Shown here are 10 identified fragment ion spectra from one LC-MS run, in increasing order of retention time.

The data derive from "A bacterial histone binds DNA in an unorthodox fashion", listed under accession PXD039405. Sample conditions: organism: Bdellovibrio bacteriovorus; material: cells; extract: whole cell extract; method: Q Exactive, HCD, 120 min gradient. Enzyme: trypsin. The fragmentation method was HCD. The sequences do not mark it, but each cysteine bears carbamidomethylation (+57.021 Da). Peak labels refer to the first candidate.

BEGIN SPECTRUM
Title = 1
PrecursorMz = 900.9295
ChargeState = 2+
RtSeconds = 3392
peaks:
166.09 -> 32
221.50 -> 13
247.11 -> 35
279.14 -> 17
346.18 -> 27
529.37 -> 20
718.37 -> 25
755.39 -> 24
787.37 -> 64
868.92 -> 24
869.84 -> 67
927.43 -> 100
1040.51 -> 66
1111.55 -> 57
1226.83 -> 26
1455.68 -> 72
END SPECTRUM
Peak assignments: y9+ at 927.43 | y10+ at 1040.51 | y11+ at 1111.55 | y14+ at 1455.68 | b2+ at 247.11 | b3+ at 346.18
Best match: VM[Oxidation]VSEQALGDANQASHK (very likely)
Bonds covered: 5 of 16 | Taxon: Bdellovibrio bacteriovorus | Observed mass: 1799.844 Da | Residues the ladder does not order: V1-M2, S4-Q6, G9-K17

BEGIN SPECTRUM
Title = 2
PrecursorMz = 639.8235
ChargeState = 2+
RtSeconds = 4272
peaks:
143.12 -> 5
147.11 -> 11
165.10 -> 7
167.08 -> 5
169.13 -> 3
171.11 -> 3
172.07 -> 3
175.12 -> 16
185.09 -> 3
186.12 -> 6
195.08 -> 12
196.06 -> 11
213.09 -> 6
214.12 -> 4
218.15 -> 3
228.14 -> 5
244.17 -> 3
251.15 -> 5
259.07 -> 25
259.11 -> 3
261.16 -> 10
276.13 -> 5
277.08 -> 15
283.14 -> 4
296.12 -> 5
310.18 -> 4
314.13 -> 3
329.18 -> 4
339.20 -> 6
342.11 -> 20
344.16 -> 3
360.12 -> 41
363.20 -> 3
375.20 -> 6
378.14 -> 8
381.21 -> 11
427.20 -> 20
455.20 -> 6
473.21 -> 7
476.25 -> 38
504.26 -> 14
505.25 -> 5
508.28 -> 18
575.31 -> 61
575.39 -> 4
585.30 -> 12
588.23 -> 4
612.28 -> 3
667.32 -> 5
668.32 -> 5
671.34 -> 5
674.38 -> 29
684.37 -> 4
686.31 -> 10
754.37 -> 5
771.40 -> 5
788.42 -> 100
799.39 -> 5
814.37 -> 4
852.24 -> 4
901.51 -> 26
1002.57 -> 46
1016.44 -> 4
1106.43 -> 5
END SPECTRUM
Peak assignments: y1+ at 175.12 | y3+ at 375.20 | y4+ at 476.25 | y5+ at 575.31 | y6+ at 674.38 | y7+ at 788.42 | y8+ at 901.51 | b2+ at 277.08 | b3+ at 378.14 | y6-NH3++ at 329.18 | y7-NH3+ at 771.40 | b2-CH4SO+ at 213.09 | b2-H2O+ at 259.07 | b3-H2O+ at 360.12 | b4-H2O+ at 473.21 | b5-NH3+ at 588.23 | b6-H2O+ at 686.31 | int NV-CO at 186.12 | int NV at 214.12 | int LN at 228.14
Best match: EM[Oxidation]TLNVVTAER (near certain)
Bonds covered: 8 of 10 | Taxon: Bdellovibrio bacteriovorus | Observed mass: 1277.632 Da | Residues the ladder does not order: E1-M2, A9-E10

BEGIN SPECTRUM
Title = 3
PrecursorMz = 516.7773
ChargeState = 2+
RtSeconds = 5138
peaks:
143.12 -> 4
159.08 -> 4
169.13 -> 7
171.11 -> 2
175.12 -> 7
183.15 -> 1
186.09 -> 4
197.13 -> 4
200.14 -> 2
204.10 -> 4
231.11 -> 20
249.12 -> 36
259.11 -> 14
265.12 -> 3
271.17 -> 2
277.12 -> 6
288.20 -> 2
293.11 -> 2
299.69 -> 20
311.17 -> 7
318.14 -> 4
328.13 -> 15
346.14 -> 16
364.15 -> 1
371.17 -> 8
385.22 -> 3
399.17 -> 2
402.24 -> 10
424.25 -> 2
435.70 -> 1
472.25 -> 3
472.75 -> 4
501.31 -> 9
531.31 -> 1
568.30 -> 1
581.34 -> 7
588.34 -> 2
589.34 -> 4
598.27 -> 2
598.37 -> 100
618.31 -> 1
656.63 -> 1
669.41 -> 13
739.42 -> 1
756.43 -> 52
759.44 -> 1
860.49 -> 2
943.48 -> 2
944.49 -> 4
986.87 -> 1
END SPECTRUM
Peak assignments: y1+ at 175.12 | y2+ at 288.20 | y3+ at 402.24 | y4+ at 501.31 | y5+ at 598.37 | y5++ at 299.69 | y6+ at 669.41 | y7+ at 756.43 | b2+ at 277.12 | b3+ at 364.15 | y2-NH3+ at 271.17 | y3-NH3+ at 385.22 | y5-NH3+ at 581.34 | b2-H2O+ at 259.11 | b3-H2O+ at 346.14 | a2+ at 249.12 | int SA at 159.08 | int PV-CO at 169.13 | int PV at 197.13 | int PVN at 311.17 | int PVNL at 424.25
Best match: EFSAPVNLR (near certain)
Bonds covered: 7 of 8 | Taxon: Bdellovibrio bacteriovorus | Observed mass: 1031.540 Da | Residues the ladder does not order: E1-F2

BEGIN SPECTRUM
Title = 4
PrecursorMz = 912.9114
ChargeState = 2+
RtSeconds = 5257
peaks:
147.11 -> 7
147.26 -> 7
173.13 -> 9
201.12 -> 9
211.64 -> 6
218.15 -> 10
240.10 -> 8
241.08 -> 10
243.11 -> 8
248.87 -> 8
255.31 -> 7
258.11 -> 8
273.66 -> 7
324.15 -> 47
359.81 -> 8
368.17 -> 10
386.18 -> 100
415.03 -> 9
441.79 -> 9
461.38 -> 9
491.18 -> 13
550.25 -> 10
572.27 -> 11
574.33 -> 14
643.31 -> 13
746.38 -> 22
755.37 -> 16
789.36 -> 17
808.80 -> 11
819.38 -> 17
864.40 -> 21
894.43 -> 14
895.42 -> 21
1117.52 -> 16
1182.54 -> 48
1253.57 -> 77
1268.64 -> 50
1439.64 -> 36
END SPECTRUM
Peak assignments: y1+ at 147.11 | y2+ at 218.15 | y5+ at 574.33 | y7+ at 746.38 | y11+ at 1182.54 | y12+ at 1253.57 | y13+ at 1439.64 | b3+ at 386.18 | b4+ at 572.27 | b5+ at 643.31 | y2-NH3+ at 201.12 | b3-H2O+ at 368.17 | int HW at 324.15
Best match: TFHWAGSYEGDLNEAK (very likely)
Bonds covered: 7 of 15 | Taxon: Bdellovibrio bacteriovorus | Observed mass: 1823.808 Da | Residues the ladder does not order: T1-H3, G6-E9, G10-D11, L12-E14

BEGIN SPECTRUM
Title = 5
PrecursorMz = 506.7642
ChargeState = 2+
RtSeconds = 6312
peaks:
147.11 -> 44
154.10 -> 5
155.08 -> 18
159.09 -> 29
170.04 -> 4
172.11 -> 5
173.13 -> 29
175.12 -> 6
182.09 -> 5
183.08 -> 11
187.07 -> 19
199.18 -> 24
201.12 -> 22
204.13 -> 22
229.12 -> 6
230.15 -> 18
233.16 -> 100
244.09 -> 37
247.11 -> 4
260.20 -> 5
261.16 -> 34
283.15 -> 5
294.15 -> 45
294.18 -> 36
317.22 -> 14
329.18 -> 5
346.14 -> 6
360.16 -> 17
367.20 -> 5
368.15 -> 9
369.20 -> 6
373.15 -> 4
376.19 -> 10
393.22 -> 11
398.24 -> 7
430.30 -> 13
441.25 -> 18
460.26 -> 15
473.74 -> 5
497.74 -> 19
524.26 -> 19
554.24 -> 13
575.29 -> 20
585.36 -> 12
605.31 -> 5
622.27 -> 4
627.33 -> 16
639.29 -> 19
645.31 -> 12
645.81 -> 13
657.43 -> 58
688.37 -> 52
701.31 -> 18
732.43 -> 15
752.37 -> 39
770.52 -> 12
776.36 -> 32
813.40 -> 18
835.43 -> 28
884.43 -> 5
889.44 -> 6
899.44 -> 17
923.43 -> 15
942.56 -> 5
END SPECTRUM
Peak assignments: y1+ at 147.11 | y2+ at 294.15 | y3+ at 393.22 | y4+ at 524.26 | y5+ at 639.29 | y6+ at 752.37 | y7+ at 899.44 | b2+ at 261.16 | y2-CH4SO+ at 230.15 | y3-NH3+ at 376.19 | y4-CH4SO+ at 460.26 | y5-CH4SO+ at 575.29 | y5-NH3+ at 622.27 | y6-CH4SO+ at 688.37 | a2+ at 233.16 | int DMV at 346.14 | int LDM at 360.16
Best match: IFLDMVM[Oxidation]K (near certain)
Bonds covered: 7 of 7 | Observed mass: 1011.514 Da | Residues the ladder does not order: none
Likely interfering peptide: AGDIGAVIGLK, charge 2, m/z 507.30; its peaks: b3+ at 244.09 | y2+ at 260.20 | y3+ at 317.22 | y4+ at 430.30 | y7+ at 657.43 | y8+ at 770.52 | y10+ at 942.56

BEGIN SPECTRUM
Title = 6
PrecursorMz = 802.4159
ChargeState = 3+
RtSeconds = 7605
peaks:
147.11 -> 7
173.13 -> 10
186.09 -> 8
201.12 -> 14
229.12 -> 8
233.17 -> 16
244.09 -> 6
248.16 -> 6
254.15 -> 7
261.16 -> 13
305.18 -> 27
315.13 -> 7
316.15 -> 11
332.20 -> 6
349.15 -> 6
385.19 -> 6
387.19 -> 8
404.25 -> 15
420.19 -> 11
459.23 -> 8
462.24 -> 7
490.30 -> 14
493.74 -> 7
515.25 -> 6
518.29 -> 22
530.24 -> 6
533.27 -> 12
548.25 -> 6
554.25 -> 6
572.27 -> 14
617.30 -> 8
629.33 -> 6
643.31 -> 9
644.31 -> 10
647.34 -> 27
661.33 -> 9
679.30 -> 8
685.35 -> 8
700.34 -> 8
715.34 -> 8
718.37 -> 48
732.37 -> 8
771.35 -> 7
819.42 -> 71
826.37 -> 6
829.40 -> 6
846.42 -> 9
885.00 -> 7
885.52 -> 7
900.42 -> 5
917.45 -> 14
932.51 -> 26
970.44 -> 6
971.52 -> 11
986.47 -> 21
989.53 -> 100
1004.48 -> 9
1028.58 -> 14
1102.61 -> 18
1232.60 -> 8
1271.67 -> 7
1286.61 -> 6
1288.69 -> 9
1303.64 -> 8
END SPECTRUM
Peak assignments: y1+ at 147.11 | y2+ at 248.16 | y3+ at 305.18 | y4+ at 404.25 | y5+ at 518.29 | y6+ at 647.34 | y7+ at 718.37 | y8+ at 819.42 | y9+ at 932.51 | y10+ at 989.53 | y11+ at 1102.61 | y13+ at 1288.69 | b2+ at 201.12 | b4+ at 462.24 | b5+ at 533.27 | b7+ at 661.33 | b8+ at 732.37 | b9+ at 846.42 | b10+ at 917.45 | b11+ at 1004.48 | b13+ at 1232.60 | b14+ at 1303.64 | y6-H2O+ at 629.33 | y10-H2O+ at 971.52 | b7-NH3+ at 644.31 | b8-NH3+ at 715.34 | b10-NH3+ at 900.42 | b11-H2O+ at 986.47 | b14-NH3+ at 1286.61 | a2+ at 173.13 | int NA at 186.09 | int ID at 229.12 | int EN at 244.09 | int AEN at 315.13 | int SID at 316.15 | int SFN at 349.15 | int ASID at 387.19 | int SFNA at 420.19
Best match: ISFNAGAANASIDALGLTAENVGTK (near certain)
Bonds covered: 21 of 24 | Observed mass: 2404.226 Da | Residues the ladder does not order: I1-S2, F3-N4, G6-A7

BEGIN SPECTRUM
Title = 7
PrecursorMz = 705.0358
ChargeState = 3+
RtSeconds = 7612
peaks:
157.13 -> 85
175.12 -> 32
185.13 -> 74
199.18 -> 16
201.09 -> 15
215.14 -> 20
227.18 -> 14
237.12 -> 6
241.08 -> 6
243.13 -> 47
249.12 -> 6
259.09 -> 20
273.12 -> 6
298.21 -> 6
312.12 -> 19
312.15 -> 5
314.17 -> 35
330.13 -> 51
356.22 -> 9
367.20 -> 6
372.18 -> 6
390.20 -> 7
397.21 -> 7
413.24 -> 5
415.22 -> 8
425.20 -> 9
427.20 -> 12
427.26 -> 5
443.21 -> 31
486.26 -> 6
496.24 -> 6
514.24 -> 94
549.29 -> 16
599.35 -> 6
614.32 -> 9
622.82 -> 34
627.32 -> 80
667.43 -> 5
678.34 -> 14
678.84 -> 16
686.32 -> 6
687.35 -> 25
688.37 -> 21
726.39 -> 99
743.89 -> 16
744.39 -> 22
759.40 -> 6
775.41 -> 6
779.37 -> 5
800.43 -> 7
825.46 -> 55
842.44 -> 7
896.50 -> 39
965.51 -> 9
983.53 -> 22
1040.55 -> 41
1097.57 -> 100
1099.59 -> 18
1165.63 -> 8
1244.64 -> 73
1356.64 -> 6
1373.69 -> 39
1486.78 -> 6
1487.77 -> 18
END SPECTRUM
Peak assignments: y1+ at 175.12 | y3+ at 427.20 | y4+ at 514.24 | y5+ at 627.32 | y6+ at 726.39 | y7+ at 825.46 | y7++ at 413.24 | y8+ at 896.50 | y9+ at 983.53 | y10+ at 1040.55 | y11+ at 1097.57 | y11++ at 549.29 | y12+ at 1244.64 | y12++ at 622.82 | y13+ at 1373.69 | y13++ at 687.35 | y14++ at 743.89 | y15++ at 800.43 | b2+ at 185.13 | b3+ at 314.17 | b4+ at 443.21 | b15+ at 1486.78 | y2-NH3+ at 273.12 | y9-H2O+ at 965.51 | y13-NH3+ at 1356.64 | y13-H2O++ at 678.34 | y13-NH3++ at 678.84 | b4-H2O+ at 425.20 | b5-H2O+ at 496.24 | a2+ at 157.13 | int LL-CO at 199.18 | int EA at 201.09 | int LE-CO at 215.14 | int LL at 227.18 | int EE-H2O at 241.08 | int LE at 243.13 | int EE at 259.09 | int ALL at 298.21 | int EEA-H2O at 312.12 | int EEA at 330.13 | int LLE at 356.22 | int LEF at 390.20 | int EALL at 427.26 | y14++ 13C at 744.39
Best match: ALEEALLEFGGSAVVISHDR (near certain)
Bonds covered: 17 of 19 | Taxon: Bdellovibrio bacteriovorus | Observed mass: 2112.086 Da | Residues the ladder does not order: A1-L2, H18-D19

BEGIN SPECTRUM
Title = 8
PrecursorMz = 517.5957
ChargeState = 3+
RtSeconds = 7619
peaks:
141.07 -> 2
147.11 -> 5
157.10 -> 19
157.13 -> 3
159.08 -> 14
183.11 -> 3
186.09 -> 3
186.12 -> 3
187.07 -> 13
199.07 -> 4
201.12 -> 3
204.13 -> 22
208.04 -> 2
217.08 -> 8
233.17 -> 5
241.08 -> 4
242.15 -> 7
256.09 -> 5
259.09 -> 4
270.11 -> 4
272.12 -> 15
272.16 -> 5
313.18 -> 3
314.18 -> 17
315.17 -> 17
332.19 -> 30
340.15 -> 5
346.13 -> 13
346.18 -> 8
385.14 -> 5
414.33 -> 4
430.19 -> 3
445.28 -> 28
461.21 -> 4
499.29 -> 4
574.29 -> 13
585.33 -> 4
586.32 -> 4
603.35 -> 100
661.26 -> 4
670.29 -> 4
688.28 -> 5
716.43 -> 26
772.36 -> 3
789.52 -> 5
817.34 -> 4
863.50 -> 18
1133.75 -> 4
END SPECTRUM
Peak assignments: y1+ at 147.11 | y2+ at 204.13 | y3+ at 332.19 | y4+ at 445.28 | y6+ at 603.35 | y7+ at 716.43 | y8+ at 863.50 | b2+ at 157.10 | b3+ at 272.12 | b5+ at 430.19 | b7+ at 688.28 | y2-H2O+ at 186.12 | y3-H2O+ at 314.18 | y3-NH3+ at 315.17 | y5-NH3+ at 499.29 | y6-H2O+ at 585.33 | y6-NH3+ at 586.32 | b8-H2O+ at 817.34 | int AS-H2O at 141.07 | int AS at 159.08 | int LS-H2O at 183.11 | int QG at 186.09 | int DA at 187.07 | int SE-H2O at 199.07 | int LS at 201.12 | int SE at 217.08 | int EE-H2O at 241.08 | int LQ at 242.15 | int EE at 259.09 | int LSA at 272.16 | int SEE at 346.13
Best match: GVDASEEFLSALQGK (near certain)
Bonds covered: 10 of 14 | Taxon: Bdellovibrio bacteriovorus | Observed mass: 1549.765 Da | Residues the ladder does not order: G1-V2, A4-S5, S10-A11

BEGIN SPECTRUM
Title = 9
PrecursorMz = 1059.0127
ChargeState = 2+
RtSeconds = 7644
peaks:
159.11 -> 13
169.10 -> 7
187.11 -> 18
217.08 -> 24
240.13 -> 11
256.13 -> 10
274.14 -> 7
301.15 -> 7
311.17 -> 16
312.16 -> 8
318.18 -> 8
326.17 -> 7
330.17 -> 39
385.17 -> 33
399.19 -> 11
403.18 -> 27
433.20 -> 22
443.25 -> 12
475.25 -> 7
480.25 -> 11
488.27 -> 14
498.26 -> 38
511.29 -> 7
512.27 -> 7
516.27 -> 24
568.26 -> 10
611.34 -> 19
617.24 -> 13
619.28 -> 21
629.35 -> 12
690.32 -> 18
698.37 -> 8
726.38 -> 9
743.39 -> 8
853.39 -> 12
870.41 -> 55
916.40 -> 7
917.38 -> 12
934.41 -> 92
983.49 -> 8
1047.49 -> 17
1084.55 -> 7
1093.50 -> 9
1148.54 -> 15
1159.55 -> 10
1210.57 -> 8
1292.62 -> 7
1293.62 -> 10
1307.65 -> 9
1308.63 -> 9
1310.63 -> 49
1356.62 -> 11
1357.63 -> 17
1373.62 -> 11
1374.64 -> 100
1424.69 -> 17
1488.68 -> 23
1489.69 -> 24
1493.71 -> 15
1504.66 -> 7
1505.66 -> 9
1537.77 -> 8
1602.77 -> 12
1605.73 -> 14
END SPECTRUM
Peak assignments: y3+ at 318.18 | y4+ at 433.20 | y5+ at 619.28 | y6+ at 690.32 | y8+ at 934.41 | y9+ at 1047.49 | y10+ at 1148.54 | y12+ at 1374.64 | y13+ at 1488.68 | b2+ at 187.11 | b3+ at 274.14 | b4+ at 403.18 | b5+ at 516.27 | b6+ at 629.35 | b7+ at 743.39 | y3-NH3+ at 301.15 | y8-CH4SO+ at 870.41 | y8-H2O+ at 916.40 | y8-NH3+ at 917.38 | y9-CH4SO+ at 983.49 | y10-CH4SO+ at 1084.55 | y12-CH4SO+ at 1310.63 | y12-H2O+ at 1356.62 | y13-CH4SO+ at 1424.69 | y14-CH4SO+ at 1537.77 | b2-H2O+ at 169.10 | b3-H2O+ at 256.13 | b4-H2O+ at 385.17 | b5-H2O+ at 498.26 | b6-H2O+ at 611.34 | b7-NH3+ at 726.38 | a2+ at 159.11 | a5+ at 488.27 | int SE at 217.08 | int SEL-H2O at 312.16 | int SEL at 330.17 | int SELL at 443.25 | int PM[Oxidation]AWD at 617.24 | y12-H2O+ 13C at 1357.63 | y13+ 13C at 1489.69
Best match: SVSELLNPETLPM[Oxidation]AWDNGK (near certain)
Bonds covered: 13 of 18 | Taxon: Bdellovibrio bacteriovorus | Observed mass: 2116.011 Da | Residues the ladder does not order: S1-V2, P8-E9, P12-M13, N17-K19

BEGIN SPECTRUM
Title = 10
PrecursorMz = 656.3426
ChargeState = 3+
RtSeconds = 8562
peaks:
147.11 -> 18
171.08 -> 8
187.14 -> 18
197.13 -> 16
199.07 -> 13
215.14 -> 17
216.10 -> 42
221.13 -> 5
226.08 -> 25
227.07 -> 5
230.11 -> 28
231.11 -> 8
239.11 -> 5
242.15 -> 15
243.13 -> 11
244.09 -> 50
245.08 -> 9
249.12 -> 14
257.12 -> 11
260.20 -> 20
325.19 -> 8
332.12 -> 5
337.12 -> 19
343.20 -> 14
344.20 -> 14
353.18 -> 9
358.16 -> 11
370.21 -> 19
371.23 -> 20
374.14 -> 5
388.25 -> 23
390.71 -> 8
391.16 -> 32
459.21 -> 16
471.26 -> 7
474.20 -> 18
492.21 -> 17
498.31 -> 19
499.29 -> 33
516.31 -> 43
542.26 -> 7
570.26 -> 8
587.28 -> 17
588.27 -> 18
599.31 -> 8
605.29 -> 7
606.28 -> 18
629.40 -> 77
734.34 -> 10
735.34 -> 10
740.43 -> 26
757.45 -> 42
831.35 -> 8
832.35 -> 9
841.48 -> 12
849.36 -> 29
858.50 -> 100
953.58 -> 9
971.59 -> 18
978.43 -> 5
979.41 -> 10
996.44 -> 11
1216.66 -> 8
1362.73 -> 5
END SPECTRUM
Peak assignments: y1+ at 147.11 | y2+ at 260.20 | y3+ at 388.25 | y4+ at 516.31 | y5+ at 629.40 | y6+ at 757.45 | y7+ at 858.50 | y8+ at 971.59 | y11+ at 1362.73 | b2+ at 244.09 | b3+ at 391.16 | b4+ at 492.21 | b5+ at 605.29 | b6+ at 734.34 | b7+ at 849.36 | b8+ at 996.44 | y3-NH3+ at 371.23 | y4-NH3+ at 499.29 | y6-NH3+ at 740.43 | y7-NH3+ at 841.48 | y8-H2O+ at 953.58 | y10-NH3+ at 1216.66 | b2-H2O+ at 226.08 | b2-NH3+ at 227.07 | b3-NH3+ at 374.14 | b4-H2O+ at 474.20 | b5-H2O+ at 587.28 | b5-NH3+ at 588.27 | b7-H2O+ at 831.35 | b8-H2O+ at 978.43 | a2+ at 216.10 | int TL-CO at 187.14 | int TL-H2O at 197.13 | int TL at 215.14 | int FT-CO at 221.13 | int TQ at 230.11 | int FT-H2O at 231.11 | int QI at 242.15 | int LE at 243.13 | int ED at 245.08 | int FT at 249.12 | int QQ at 257.12 | int LTQ-H2O at 325.19 | int LTQ at 343.20 | int LED at 358.16 | int TLED at 459.21 | int TQIQ at 471.26
Best match: NEFTLEDFLTQIQQLK (near certain)
Bonds covered: 14 of 15 | Taxon: Bdellovibrio bacteriovorus | Observed mass: 1966.006 Da | Residues the ladder does not order: N1-E2